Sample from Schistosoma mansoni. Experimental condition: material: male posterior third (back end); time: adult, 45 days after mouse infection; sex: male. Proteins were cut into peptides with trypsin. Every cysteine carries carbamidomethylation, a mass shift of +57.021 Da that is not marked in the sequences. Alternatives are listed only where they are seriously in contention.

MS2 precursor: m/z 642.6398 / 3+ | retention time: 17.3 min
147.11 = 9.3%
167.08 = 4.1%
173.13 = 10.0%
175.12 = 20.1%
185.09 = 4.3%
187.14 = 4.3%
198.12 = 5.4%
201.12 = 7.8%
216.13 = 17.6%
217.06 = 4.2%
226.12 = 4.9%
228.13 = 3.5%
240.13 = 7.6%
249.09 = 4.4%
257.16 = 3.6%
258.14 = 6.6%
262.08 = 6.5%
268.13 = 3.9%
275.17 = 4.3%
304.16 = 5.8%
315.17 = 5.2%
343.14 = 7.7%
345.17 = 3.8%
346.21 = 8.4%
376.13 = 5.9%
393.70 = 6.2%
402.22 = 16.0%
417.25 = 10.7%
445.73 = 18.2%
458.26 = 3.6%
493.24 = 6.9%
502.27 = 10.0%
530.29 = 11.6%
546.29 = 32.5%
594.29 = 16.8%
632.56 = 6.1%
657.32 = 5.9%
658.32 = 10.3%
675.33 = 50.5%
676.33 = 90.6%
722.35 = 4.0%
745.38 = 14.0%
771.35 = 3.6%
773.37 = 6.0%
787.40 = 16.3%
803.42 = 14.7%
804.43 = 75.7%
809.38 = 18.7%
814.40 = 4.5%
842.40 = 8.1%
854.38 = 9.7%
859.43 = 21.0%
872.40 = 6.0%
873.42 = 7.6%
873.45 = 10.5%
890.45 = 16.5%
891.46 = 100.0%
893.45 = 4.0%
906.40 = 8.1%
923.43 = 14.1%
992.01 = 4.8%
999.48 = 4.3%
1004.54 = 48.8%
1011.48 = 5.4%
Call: M(+15.99)NNKPSTTLNSQTM(+15.99)AQK (very likely, 90%)
Modified residues: oxidation on M1 and oxidation on M14
Chemical formula: C76H132N24O30S2
Error: -0.4 ppm
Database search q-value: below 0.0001
Identified fragments: 147.11 = y1 | 257.16 = y2-H2O | 258.14 = y2-NH3 | 262.08 = b2 | 275.17 = y2 | 346.21 = y3 | 376.13 = b3 | 493.24 = y4 | 530.29 = y5-CH4SO | 594.29 = y5 | 722.35 = y6 | 745.38 = y7-CH4SO | 771.35 = b7-H2O | 809.38 = y7 | 859.43 = y8-CH4SO | 872.40 = b8-H2O | 906.40 = y8-NH3 | 923.43 = y8